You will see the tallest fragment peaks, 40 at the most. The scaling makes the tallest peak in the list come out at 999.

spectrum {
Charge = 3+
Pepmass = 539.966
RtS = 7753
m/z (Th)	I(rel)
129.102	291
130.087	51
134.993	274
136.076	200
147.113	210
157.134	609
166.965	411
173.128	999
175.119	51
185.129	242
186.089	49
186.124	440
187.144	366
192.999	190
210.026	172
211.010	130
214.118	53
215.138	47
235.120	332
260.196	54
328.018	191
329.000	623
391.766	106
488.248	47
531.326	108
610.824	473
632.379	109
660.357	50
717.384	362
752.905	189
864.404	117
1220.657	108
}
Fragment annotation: y1 (147.113); y2 (260.196); y7^2 (391.766); y10 (1220.657); y10^2 (610.824); y11^2 (660.357); y12^2 (717.384); y13^2 (752.905); b2 (185.129); y1-18 (129.102); y1-17 (130.087); a2 (157.134); Imm-Y (136.076)
Best match: LANVC(cam)YDIRGPVLK
Certainty: confident
Could also be: none
Formula: C72H120N20O20S
Calculated mass: 1616.8708 Da
Backbone bonds with an ion: 7 of 13
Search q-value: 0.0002
Precursor neutral mass: 1616.876 Da
Order not fixed by the main ion series: C5-D7, I8-V12

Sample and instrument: Sample from Pseudomonas putida KT2440. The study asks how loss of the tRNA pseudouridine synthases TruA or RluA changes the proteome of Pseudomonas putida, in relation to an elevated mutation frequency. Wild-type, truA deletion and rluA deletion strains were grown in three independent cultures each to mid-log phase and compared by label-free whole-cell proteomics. Sample conditions: strain: PaW85 (KT2440 isogenic); material: whole cells; genotype: rluA deletion; medium: M9 glucose + casamino acids; time: mid-log phase. Peptides were produced with trypsin as the protease. Instrument: LTQ Orbitrap XL.